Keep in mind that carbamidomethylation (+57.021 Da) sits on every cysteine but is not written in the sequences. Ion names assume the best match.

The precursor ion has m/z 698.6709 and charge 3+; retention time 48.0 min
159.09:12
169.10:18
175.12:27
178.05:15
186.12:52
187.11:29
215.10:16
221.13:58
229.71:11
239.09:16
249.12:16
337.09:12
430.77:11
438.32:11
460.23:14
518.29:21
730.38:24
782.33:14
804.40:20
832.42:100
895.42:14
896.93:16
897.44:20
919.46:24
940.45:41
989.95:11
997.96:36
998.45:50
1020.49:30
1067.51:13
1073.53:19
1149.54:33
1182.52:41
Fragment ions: 175.12 y1 | 518.29 y4 | 1073.53 y9 | 730.38 y12 2+ | 832.42 y14 2+ | 896.93 y15 2+ | 940.45 y16 2+ | 997.96 y17 2+ | 215.10 b2 | 186.12 y3-H2O 2+ | 187.11 a2 | 221.13 FT-CO internal | 249.12 FT internal | 897.44 y15 2+ iso1
ID: VDSEGFTERPETIDEITR
Probability: 0.90
PTMs: none | Formula: C88H140N24O35 | Calculated monoisotopic mass: 2092.9913 Da | Mass error: -0.2 ppm | Bonds covered: 8 of 17 | Source protein: MHD domain-containing protein (ASPBRDRAFT_53717, A0A1L9UPM9) | Location: 416-433 | Organism: Aspergillus brasiliensis | Precursor neutral mass: 2092.991 Da | Order taken from the database: G5-F6, T7-R9, P10-D14, E15-T17

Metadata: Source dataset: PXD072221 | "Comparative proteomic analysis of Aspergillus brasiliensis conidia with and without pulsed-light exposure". Sampled organism(s): Aspergillus brasiliensis CBS 101740. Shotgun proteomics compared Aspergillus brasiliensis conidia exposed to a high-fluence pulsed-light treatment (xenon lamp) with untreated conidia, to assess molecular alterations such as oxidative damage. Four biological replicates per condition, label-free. Sample conditions: strain: CBS 101740; material: conidia; treatment: untreated control; dose: 0 J/cm2. Peptides were produced with trypsin as the protease. The mass spectrometer used for acquisition was Q Exactive HF.